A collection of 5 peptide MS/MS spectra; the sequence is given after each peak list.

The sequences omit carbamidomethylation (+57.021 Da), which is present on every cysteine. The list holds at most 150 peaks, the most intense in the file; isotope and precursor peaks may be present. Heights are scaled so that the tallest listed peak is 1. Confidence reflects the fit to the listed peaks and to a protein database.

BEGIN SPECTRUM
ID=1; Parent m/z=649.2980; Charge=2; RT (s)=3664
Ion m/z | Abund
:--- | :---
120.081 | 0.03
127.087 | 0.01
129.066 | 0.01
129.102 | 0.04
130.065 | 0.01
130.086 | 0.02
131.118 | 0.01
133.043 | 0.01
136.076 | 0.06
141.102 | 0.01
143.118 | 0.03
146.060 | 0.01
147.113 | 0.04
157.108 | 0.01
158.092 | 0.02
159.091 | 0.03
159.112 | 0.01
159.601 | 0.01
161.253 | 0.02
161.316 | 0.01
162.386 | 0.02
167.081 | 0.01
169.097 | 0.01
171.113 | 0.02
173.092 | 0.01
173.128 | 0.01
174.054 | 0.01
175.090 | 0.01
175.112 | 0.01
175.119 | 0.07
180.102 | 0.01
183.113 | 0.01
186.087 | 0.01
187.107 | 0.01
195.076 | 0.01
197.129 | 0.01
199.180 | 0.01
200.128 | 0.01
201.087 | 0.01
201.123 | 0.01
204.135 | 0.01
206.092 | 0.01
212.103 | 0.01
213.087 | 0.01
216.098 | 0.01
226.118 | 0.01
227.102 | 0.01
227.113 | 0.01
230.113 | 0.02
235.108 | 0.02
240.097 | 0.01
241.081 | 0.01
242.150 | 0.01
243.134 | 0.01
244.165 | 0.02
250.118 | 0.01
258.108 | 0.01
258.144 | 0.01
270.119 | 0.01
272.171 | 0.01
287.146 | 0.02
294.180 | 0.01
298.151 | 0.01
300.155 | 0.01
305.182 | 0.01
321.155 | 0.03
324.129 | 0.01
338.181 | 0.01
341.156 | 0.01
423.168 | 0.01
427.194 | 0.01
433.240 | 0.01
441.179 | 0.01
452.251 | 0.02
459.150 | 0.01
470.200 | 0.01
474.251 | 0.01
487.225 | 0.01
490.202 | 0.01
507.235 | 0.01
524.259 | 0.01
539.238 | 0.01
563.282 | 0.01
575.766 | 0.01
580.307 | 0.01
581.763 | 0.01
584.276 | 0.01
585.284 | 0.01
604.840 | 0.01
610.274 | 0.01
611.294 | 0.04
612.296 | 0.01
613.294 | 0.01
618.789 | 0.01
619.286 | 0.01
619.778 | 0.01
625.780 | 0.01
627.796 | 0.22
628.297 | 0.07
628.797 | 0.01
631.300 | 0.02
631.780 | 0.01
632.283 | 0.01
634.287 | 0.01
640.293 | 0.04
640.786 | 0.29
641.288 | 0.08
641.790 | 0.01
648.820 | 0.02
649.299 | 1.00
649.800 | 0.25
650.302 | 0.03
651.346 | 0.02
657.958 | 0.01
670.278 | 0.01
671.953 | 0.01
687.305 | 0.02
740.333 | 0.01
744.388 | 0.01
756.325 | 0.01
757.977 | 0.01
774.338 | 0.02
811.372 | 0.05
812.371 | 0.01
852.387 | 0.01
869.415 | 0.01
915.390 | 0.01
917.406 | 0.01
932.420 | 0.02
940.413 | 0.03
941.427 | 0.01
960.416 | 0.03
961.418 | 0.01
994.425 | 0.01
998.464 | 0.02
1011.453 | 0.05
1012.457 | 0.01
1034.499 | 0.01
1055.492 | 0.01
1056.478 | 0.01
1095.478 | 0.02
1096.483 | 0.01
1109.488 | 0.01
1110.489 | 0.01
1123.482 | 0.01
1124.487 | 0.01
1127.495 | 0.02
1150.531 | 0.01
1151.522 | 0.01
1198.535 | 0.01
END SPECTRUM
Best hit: [Carbamyl]-SRAEAESWYR
Estimated probability: 85%
Fragment matches: Y immonium 136.076 | y1-H2O 157.108 | y1-NH3 158.092 | W immonium 159.091 | int. AE-CO 173.092 | y1 175.119 | int. AE 201.087 | b2-NH3 270.119 | b2 287.146 | y2-NH3 321.155 | y2 338.181 | b3-NH3 341.156 | b4-NH3 470.200 | b4 487.225 | y3-NH3 507.235 | y3 524.259 | y9-NH3^2 575.766 | y9^2 584.276 | y4 611.294 | y4+i 612.296 | y4+2i 613.294 | parent-H2O^2 640.293 | parent-NH3^2 640.786 | parent-NH3^2+i 641.288 | parent-NH3^2+2i 641.790 | parent^2 649.299 | parent^2+i 649.800 | parent^2+2i 650.302 | b6-NH3 670.278 | b6 687.305 | y5 740.333 | b7-H2O 756.325 | b7 774.338 | y6 811.372 | y6+i 812.371 | a8 932.420 | y7 940.413 | b8 960.416 | b8+i 961.418 | y8-NH3 994.425 | y8 1011.453 | y8+i 1012.457 | a9 1095.478 | a9+i 1096.483 | b9 1123.482 | b9+i 1124.487 | y9-NH3 1150.531

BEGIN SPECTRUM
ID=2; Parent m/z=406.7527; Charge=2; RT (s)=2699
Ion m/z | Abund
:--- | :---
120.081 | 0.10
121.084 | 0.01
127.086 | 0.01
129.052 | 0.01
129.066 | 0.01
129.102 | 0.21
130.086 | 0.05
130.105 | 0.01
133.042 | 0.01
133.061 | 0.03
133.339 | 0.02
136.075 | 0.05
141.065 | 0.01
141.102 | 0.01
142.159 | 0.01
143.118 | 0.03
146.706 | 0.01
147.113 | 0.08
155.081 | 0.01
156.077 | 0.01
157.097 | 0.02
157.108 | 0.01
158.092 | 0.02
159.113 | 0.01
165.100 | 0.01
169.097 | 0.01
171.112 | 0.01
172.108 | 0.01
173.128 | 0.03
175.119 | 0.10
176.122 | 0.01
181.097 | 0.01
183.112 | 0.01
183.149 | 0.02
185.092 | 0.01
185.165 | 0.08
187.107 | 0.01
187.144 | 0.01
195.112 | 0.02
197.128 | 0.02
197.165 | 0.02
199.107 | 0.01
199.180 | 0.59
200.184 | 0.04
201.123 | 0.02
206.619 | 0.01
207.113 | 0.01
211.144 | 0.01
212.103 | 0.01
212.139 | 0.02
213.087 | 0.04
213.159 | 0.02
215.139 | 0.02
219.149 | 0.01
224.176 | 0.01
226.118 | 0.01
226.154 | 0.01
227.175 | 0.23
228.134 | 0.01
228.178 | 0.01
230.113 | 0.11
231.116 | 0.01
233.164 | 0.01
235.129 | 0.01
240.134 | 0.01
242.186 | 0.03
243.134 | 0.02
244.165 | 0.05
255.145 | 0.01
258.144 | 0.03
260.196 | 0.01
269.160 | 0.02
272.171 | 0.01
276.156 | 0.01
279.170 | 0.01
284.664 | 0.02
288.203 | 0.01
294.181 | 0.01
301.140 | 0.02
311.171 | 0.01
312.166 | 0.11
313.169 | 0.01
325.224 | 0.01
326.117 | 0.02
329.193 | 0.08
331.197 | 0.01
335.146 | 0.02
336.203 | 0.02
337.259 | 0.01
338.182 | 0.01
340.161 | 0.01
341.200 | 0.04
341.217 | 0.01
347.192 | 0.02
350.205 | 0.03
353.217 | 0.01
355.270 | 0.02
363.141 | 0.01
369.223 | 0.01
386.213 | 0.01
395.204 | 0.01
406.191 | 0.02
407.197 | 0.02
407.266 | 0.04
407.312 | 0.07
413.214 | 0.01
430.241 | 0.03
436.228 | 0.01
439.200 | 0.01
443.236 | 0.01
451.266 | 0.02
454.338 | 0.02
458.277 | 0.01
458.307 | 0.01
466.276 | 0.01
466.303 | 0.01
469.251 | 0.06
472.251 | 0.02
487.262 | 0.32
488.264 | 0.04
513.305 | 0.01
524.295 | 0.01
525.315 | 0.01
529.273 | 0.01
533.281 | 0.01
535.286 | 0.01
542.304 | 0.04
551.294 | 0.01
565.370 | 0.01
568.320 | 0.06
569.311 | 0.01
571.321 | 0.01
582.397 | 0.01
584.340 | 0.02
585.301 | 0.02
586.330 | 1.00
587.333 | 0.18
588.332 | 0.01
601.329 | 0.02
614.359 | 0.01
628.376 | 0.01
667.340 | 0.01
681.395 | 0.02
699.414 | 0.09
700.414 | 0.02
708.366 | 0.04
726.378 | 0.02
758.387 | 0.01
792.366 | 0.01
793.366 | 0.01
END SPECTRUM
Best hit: IIVGTPGR
Estimated probability: 99%
Fragment matches: int. PG-CO 127.086 | int. VG-CO 129.102 | int. VG-CO+i 130.105 | int. PG 155.081 | int. VG 157.097 | y1-H2O 157.108 | y1-NH3 158.092 | int. TP-CO 171.112 | y1 175.119 | y1+i 176.122 | int. TP-H2O 181.097 | int. IV-CO 185.165 | int. TP 199.107 | a2 199.180 | a2+i 200.184 | y4-H2O^2 206.619 | y4-NH3^2 207.113 | int. IV 213.159 | b2 227.175 | b2+i 228.178 | y5-H2O^2 235.129 | int. VGT-H2O 240.134 | int. VGT 258.144 | y6-H2O^2 284.664 | y3-NH3 312.166 | y3-NH3+i 313.169 | y3 329.193 | y4-NH3 413.214 | y4 430.241 | b5-H2O 466.303 | y5-H2O 469.251 | y5 487.262 | y5+i 488.264 | y6-H2O 568.320 | y6 586.330 | y6+i 587.333 | y6+2i 588.332 | y7 699.414 | y7+i 700.414

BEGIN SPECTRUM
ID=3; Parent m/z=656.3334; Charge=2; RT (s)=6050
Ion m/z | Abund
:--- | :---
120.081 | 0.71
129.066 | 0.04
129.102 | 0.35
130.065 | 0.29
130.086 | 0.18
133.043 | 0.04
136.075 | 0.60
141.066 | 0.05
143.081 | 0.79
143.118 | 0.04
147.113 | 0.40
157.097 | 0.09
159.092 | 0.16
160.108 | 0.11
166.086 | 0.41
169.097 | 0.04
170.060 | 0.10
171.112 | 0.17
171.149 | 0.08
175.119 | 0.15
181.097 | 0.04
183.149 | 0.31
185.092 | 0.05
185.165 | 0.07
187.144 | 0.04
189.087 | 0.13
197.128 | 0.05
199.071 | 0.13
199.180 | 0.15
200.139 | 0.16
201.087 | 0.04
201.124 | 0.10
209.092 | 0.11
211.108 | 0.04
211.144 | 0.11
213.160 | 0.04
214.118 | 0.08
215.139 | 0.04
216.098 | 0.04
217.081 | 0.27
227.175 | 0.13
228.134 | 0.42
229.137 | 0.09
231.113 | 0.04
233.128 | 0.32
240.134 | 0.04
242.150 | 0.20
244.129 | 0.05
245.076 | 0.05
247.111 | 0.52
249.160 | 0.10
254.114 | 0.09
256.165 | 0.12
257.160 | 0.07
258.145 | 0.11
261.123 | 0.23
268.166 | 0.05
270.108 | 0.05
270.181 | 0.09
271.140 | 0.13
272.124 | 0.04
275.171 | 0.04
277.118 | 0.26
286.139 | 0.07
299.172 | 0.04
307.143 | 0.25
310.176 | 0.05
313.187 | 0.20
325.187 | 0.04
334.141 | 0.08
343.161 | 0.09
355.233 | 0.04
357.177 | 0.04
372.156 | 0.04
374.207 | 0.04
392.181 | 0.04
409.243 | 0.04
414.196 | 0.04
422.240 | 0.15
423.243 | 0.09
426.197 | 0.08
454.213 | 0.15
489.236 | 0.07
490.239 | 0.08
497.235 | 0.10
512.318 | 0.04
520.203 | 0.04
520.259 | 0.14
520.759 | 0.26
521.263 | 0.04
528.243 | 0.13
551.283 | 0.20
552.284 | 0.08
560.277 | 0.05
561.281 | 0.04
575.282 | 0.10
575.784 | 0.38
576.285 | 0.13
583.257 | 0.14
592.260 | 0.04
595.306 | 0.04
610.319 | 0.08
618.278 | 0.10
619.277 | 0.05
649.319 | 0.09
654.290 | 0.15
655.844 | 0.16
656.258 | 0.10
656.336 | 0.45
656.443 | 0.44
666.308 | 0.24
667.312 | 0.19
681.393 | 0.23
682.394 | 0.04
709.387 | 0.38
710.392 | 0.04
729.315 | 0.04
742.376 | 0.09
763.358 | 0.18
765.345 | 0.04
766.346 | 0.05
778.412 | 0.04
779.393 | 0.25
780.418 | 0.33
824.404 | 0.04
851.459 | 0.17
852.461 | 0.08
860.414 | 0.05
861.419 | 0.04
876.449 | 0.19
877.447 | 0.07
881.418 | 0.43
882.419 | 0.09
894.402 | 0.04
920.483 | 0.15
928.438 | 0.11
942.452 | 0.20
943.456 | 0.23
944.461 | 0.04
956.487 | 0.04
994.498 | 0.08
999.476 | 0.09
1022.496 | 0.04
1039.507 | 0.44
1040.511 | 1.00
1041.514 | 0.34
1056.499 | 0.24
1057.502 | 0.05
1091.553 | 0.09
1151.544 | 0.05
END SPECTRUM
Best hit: [Carbamyl]-VIGAGEFGEVYK
Estimated probability: 90%
Fragment matches: F immonium 120.081 | y1-H2O 129.102 | y1-NH3 130.086 | Y immonium 136.075 | b1 143.081 | y1 147.113 | b2 256.165 | y2 310.176 | b3 313.187 | y3 409.243 | y5 595.306 | parent^2 656.336 | y6 742.376 | y8 928.438 | y9 999.476 | y10 1056.499 | y10+i 1057.502

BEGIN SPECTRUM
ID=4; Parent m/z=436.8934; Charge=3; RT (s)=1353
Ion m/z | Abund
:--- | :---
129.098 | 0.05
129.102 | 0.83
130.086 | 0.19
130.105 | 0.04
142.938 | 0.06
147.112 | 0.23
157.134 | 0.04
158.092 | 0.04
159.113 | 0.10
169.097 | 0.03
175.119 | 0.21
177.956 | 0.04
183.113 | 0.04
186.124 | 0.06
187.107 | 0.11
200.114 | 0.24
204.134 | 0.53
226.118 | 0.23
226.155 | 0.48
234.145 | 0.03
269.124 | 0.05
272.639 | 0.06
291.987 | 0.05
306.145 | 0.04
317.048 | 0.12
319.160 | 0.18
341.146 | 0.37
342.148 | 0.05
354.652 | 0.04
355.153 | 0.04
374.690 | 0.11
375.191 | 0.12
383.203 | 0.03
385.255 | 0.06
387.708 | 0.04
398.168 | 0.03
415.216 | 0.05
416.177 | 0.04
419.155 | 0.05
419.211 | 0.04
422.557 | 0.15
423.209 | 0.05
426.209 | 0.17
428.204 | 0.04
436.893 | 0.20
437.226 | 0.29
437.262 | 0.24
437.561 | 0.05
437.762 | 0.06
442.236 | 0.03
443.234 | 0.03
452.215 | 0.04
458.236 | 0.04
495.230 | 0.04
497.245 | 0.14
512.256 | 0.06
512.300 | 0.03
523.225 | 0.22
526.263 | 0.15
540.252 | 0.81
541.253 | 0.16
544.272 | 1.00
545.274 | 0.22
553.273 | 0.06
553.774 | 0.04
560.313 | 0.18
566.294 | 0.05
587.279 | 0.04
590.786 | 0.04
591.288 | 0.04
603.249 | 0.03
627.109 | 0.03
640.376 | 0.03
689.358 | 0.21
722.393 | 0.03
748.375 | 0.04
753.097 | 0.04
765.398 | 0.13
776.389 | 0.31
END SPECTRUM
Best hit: [Carbamyl]-RPENPKPQDGK
Estimated probability: 85%
Fragment matches: y1-H2O 129.102 | y1-NH3 130.086 | y1-H2O+i 130.105 | y1 147.112 | y2-H2O 186.124 | y2-NH3 187.107 | b1 200.114 | y2 204.134 | int. PQ 226.118 | int. PK 226.155 | y5^2 272.639 | y3 319.160 | int. PEN 341.146 | int. PEN+i 342.148 | b6-NH3^2 374.690 | b6^2 383.203 | int. PQDG 398.168 | b3 426.209 | parent^3 436.893 | parent^3+i 437.226 | parent^3+2i 437.561 | y8^2 442.236 | a4 512.256 | b4-NH3 523.225 | y5-H2O 526.263 | b4 540.252 | b4+i 541.253 | y5 544.272 | y5+i 545.274 | b9^2 553.273 | b9^2+i 553.774 | int. PENPK 566.294 | b6-NH3 748.375 | b6 765.398

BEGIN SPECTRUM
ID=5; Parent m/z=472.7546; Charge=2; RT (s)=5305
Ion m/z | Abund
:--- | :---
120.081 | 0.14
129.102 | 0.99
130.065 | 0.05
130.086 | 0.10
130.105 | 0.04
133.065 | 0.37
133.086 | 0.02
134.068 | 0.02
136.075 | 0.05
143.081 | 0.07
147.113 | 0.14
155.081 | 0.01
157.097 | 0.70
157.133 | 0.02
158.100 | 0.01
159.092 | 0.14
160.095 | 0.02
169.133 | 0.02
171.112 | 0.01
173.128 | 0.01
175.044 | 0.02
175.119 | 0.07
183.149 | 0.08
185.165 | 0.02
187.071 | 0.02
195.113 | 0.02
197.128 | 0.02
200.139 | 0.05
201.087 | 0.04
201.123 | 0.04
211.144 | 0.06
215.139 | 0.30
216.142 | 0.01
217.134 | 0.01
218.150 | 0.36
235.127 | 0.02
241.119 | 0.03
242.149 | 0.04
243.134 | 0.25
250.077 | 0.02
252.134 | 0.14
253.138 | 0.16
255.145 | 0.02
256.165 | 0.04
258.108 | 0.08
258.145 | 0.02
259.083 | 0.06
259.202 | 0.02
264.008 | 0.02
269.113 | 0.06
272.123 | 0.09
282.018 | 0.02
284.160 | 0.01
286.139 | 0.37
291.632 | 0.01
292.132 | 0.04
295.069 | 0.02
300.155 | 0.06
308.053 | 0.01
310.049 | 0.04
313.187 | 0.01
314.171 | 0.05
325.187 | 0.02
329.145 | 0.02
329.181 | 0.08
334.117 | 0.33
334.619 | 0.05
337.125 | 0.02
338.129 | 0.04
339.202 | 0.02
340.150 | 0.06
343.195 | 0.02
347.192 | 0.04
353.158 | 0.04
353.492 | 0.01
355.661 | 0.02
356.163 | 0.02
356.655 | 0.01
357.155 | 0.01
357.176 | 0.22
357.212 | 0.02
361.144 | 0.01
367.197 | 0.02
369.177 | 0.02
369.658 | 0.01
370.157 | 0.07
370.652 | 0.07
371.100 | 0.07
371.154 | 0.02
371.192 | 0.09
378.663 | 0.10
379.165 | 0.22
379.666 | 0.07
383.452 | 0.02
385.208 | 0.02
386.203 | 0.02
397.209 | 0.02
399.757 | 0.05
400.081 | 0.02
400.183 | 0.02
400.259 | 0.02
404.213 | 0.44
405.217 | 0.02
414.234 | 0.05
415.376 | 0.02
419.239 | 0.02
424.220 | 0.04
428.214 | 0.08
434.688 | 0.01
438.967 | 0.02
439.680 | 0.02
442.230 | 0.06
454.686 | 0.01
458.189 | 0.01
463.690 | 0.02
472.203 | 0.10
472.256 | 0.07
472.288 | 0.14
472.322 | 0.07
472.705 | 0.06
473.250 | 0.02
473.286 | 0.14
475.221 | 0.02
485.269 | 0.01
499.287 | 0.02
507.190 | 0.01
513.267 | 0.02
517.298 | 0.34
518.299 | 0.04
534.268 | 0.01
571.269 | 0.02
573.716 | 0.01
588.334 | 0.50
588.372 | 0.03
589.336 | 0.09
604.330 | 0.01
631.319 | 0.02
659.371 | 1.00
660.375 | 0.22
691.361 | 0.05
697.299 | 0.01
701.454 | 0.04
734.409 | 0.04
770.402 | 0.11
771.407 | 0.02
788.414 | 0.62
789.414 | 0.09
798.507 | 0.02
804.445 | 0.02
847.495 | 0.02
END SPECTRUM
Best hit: [Carbamyl]-LEAALGEAK
Estimated probability: 90%
Fragment matches: a1 129.102 | y1-NH3 130.086 | a1+i 130.105 | int. AA 143.081 | y1 147.113 | b1 157.097 | b1+i 158.100 | int. LG 171.112 | int. GE 187.071 | y2-H2O 200.139 | int. EA 201.087 | y2-NH3 201.123 | y2 218.150 | int. ALG 242.149 | int. AAL 256.165 | int. GEA 258.108 | a2 258.145 | int. EAA 272.123 | b2 286.139 | int. LGE 300.155 | int. AALG 313.187 | a3 329.181 | y3 347.192 | b3 357.176 | int. ALGE 371.192 | int. EAAL 385.208 | y4-H2O 386.203 | y4 404.213 | y4+i 405.217 | b4 428.214 | y5-H2O 499.287 | y5 517.298 | y5+i 518.299 | y6 588.334 | y6+i 589.336 | y7 659.371 | y7+i 660.375 | y8-H2O 770.402 | y8-H2O+i 771.407 | y8 788.414 | y8+i 789.414

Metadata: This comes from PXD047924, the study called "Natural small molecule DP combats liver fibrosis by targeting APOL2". Taxon: Homo sapiens. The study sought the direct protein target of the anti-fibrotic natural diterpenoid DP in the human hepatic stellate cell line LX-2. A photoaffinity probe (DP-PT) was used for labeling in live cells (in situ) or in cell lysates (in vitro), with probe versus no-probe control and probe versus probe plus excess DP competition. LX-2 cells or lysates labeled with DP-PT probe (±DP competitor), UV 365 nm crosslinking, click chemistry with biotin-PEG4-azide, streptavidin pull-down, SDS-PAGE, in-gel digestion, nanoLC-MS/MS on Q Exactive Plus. The sample: strain: LX-2; material: hepatic stellate cells (live-cell labeling); comparison: 20 µM DP-PT probe versus 20 µM DP-PT probe plus 100 µM DP. Proteins were proteolysed with trypsin. Fragmentation was done with HCD.